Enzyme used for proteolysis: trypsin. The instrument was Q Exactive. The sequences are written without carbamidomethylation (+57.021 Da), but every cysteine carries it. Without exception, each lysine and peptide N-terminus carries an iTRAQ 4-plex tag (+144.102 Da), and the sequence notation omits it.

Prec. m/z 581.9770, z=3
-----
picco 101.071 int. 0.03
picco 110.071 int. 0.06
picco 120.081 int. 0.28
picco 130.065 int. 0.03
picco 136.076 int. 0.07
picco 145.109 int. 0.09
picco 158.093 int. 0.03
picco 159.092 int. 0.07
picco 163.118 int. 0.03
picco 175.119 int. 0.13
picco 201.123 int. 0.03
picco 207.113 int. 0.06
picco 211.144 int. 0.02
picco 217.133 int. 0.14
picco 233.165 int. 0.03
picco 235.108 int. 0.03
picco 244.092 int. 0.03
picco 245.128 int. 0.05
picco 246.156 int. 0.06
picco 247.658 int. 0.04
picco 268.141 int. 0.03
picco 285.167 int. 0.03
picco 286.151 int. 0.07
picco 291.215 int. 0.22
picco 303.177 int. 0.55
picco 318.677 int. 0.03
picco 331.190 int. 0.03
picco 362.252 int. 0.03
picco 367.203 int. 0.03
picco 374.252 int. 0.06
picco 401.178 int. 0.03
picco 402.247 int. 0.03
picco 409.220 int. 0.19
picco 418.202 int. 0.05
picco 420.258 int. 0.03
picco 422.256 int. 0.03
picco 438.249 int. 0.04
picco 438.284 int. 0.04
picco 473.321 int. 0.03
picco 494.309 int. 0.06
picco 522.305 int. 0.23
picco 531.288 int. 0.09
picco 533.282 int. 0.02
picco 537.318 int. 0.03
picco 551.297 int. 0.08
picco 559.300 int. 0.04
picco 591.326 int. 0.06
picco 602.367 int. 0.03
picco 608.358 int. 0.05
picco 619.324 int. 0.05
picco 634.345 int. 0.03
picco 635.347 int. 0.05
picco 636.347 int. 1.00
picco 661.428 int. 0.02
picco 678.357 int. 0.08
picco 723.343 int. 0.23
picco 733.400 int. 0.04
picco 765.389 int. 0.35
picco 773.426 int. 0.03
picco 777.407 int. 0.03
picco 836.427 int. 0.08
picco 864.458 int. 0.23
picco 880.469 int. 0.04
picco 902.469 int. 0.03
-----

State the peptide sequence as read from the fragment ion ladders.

The neutral mass is 1742.909 Da for the 3+ precursor at m/z 581.9770.

y ladder (C-terminus first), start = water + proton (19.018):
y1 175.119: +156.101 = R
y2 303.177: +128.058 = Q
y3 418.202: +115.025 = D
y4 531.288: +113.086 = L/I
y5 678.357: +147.069 = F
y6 765.389: +87.032 = S
y7 864.458: +99.069 = V
Last y -> MH+ (whole peptide): 879.46 = an unresolved gap

b-ion series, N-terminus onward, starting at 1.007 (a proton):
b1 246.156: +245.149 = T with the terminal +144.10
b2 409.220: +163.064 = Y
b3 522.305: +113.085 = L/I
b4 636.347: +114.042 = N
b5 733.400: +97.053 = P
b6 880.469: +147.069 = F

Peptide match TYINPFVSFIDQR; calc. mass 1742.911 Da. The steps do not tell L from I, so the letters chosen there are not shown by the ladders.

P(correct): 99%
What each peak is: 175.119 y1 +R; 303.177 y2 +Q; 418.202 y3 +D; 531.288 y4 +I; 678.357 y5 +F; 765.389 y6 +S; 864.458 y7 +V; 246.156 b1 +T; 409.220 b2 +Y; 522.305 b3 +I; 636.347 b4 +N; 733.400 b5 +P; 880.469 b6 +F; 158.093 y1-NH3; 285.167 y2-H2O; 286.151 y2-NH3; 401.178 y3-NH3; 619.324 b4-NH3; 494.309 a3; 207.113 int(SF-CO); 217.133 int(PF-CO); 235.108 int(SF); 244.092 int(DQ); 245.128 int(PF); 101.071 Imm-Q; 120.081 Imm-F; 136.076 Imm-Y; 145.109 whole tag